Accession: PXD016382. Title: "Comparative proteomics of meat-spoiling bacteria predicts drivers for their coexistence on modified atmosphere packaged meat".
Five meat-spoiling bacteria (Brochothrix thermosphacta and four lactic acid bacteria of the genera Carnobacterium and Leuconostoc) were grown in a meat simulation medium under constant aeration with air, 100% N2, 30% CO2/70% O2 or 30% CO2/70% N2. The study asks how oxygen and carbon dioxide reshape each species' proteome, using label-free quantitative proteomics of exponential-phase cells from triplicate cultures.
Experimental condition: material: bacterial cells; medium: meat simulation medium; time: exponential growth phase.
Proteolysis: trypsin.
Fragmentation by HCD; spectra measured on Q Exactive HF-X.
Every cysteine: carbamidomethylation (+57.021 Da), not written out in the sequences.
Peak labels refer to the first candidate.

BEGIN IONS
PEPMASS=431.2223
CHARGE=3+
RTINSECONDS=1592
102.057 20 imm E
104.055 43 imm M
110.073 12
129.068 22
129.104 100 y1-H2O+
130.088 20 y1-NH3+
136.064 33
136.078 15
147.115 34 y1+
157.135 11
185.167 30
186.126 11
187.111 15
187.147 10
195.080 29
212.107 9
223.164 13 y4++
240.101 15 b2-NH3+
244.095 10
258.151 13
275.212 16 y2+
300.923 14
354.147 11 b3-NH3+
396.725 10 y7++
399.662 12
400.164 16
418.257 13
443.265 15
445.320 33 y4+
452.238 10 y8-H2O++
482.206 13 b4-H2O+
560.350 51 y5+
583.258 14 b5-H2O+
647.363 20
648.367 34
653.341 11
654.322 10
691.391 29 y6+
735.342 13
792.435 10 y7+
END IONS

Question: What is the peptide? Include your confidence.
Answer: QQNETMDGLKK
Probability: 99%

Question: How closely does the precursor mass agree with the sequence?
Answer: Theoretical m/z 431.2152; mass error +16.4 ppm.

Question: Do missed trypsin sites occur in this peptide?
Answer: 1 in total, after K10.

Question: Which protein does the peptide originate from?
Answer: Transcription-repair-coupling factor (mfd, A0AAW9JMN0, Carnobacterium maltaromaticum), residues 712 to 722.

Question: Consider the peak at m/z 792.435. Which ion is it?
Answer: m/z: 792.435 | Ion: y7+ | Description: the last 7 residues (TMDGLKK), charge 1+